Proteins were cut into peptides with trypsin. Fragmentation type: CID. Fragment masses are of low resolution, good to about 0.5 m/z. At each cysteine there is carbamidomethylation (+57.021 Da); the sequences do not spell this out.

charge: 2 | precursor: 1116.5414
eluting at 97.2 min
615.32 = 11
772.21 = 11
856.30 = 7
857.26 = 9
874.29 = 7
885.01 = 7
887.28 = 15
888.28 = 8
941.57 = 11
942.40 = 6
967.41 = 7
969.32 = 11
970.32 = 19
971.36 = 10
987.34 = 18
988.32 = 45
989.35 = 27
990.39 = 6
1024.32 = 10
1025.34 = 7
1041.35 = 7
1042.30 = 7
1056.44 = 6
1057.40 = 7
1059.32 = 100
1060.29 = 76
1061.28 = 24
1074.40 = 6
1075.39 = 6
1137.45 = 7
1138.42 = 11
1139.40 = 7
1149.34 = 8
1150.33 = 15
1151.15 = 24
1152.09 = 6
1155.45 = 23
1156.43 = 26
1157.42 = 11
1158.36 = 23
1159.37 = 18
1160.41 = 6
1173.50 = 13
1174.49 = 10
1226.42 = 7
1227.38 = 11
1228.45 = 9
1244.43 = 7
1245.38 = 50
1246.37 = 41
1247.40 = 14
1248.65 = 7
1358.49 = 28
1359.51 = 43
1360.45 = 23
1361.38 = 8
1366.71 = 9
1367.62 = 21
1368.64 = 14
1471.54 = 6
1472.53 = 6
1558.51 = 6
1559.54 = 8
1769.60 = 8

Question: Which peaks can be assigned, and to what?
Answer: y(6) = 772.21 | y(7) = 887.28 | y(8) = 988.32 | y(9) = 1059.32 | y(10) = 1158.36 | y(11) = 1245.38 | y(12) = 1358.49 | y(13) = 1471.54 | y(14) = 1558.51 | y(16)++ = 885.01 | b(8) = 874.29 | b(9) = 987.34 | b(10) = 1074.40 | b(11) = 1173.50 | b(12) = 1244.43 | y(9)-H2O = 1041.35 | y(9)-NH3 = 1042.30 | y(11)-H2O = 1227.38 | b(8)-H2O = 856.30 | b(8)-NH3 = 857.26 | b(9)-H2O = 969.32 | b(10)-H2O = 1056.44 | b(10)-NH3 = 1057.40 | b(11)-H2O = 1155.45 | b(11)-NH3 = 1156.43 | b(12)-H2O = 1226.42 | b(9)-NH3 or y(8)-H2O = 970.32 | y(7) 13C = 888.28 | y(8) 13C = 989.35 | y(9) 13C = 1060.29 | b(11)-NH3 13C = 1157.42 | y(10) 13C = 1159.37 | b(11) 13C = 1174.49 | y(11) 13C = 1246.37 | y(13) 13C = 1472.53

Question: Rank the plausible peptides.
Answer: DFNSPLSLLSVATDYDEAFK [confident, 99%]

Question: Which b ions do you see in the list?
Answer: b8, b9, b10, b11 and b12.

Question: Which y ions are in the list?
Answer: y6, y7, y8, y9, y10, y11, y12, y13, y14 and y16.

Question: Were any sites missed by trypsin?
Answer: There are none.